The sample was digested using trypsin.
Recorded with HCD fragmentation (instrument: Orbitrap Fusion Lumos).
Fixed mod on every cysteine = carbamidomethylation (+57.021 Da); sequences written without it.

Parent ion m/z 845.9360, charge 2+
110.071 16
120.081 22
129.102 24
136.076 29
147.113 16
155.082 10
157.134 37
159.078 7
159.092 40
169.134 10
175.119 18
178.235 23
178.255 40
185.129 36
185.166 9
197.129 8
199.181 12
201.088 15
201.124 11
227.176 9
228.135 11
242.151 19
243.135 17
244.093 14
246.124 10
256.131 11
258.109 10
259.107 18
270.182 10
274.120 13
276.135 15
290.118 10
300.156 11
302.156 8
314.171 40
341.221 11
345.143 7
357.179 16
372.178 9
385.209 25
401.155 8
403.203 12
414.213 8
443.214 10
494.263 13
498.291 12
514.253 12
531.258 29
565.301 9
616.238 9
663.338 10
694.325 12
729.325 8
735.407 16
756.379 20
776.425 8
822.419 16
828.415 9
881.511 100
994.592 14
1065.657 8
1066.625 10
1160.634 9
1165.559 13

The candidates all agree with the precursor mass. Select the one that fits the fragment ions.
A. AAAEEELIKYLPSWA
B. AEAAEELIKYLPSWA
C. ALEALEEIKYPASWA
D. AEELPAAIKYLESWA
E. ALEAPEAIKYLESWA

C = ALEALEEIKYPASWA. Matched b and y fragment ions: 1 for A, 2 for B, 10 for C, 3 for D and 4 for E.

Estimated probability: 99%
Fragment ions: Y immonium (136.076), a2 (157.134), W immonium (159.092), b2 (185.129), int. PAS (256.131), y2 (276.135), b3 (314.171), int. LEE (372.178), b4 (385.209), y7-NH3^2 (403.203), int. EALE (443.214), b5 (498.291), y5 (531.258), y6 (694.325), b7 (756.379), y7 (822.419), b10 (1160.634)